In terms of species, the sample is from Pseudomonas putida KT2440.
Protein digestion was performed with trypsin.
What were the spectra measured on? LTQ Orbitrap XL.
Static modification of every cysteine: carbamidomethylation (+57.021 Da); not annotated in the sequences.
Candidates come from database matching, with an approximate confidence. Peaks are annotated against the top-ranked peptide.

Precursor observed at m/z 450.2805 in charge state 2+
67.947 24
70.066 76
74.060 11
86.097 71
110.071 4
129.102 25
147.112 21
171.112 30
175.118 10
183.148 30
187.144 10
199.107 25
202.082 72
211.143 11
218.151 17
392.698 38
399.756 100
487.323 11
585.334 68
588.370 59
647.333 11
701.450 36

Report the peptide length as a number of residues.
Length: 9 residues.

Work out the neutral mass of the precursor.
898.546 Da, found by subtracting 1.00728 from the m/z and multiplying the difference by 2.

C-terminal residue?
Lysine, K.

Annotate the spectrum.
y1 +K at 147.112 | y2 +A at 218.151 | y5 +VAV at 487.323 | y6 +T at 588.370 | y7 +L at 701.450 | y8^2 +P at 399.756 | b2 +TP at 199.107 | y1-18 at 129.102 | a1 at 74.060 | a2 at 171.112 | int. PL-28 at 183.148 | int. PL at 211.143 | imm P at 70.066 | imm L/I at 86.097

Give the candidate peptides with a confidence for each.
TPLTVAVAK
Match probability: 99%

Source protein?
Amino acid ABC transporter, periplasmic binding protein (PP_3593, Q88GX4), residues 108 to 116.

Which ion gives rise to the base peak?
m/z 399.756 is due to y8^2, that is, the last 8 residues (PLTVAVAK), charge 2+.